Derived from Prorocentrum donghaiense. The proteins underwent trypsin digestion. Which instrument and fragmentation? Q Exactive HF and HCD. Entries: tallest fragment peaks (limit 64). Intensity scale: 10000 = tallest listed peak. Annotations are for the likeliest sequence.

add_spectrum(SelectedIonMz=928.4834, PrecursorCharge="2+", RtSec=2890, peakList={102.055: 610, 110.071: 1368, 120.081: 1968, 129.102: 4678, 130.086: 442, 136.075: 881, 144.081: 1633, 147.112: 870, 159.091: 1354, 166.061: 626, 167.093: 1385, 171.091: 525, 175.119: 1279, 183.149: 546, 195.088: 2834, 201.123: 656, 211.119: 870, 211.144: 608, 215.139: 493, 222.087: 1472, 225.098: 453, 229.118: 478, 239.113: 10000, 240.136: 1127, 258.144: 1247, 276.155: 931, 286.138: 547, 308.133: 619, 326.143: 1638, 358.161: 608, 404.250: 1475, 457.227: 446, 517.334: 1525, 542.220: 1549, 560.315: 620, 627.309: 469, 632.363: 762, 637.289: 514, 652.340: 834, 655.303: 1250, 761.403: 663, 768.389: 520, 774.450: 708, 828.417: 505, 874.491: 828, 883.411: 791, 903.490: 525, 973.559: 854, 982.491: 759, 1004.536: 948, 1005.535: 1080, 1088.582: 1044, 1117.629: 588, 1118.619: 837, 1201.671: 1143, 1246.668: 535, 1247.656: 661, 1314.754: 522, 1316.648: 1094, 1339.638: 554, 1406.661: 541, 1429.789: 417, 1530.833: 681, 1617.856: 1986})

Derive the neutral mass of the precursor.
In daltons, 1854.952, from (m/z − 1.00728) × 2.

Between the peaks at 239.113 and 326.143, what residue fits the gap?
Difference 87.030, in line with serine (S) (residue mass 87.032).

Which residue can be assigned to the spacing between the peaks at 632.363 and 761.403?
The step is 129.040; glutamate (E) has residue mass 129.043 and matches it.

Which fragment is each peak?
m/z 102.055: E immonium
m/z 110.071: H immonium
m/z 129.102: y1-H2O
m/z 130.086: y1-NH3
m/z 147.112: y1
m/z 211.119: a2
m/z 239.113: b2
m/z 258.144: y2-H2O
m/z 276.155: y2
m/z 308.133: b3-H2O
m/z 326.143: b3
m/z 358.161: int. LED
m/z 404.250: y3
m/z 457.227: int. DILD
m/z 517.334: y4
m/z 632.363: y5
m/z 761.403: y6
m/z 874.491: y7
m/z 982.491: b9
m/z 1339.638: b12
m/z 1530.833: y13
m/z 1617.856: y14

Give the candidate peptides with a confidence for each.
1) THSSDILDLLEDLKEK	0.99

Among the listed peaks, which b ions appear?
b2, b3, b9 and b12.

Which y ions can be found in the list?
y1, y2, y3, y4, y5, y6, y7, y13 and y14.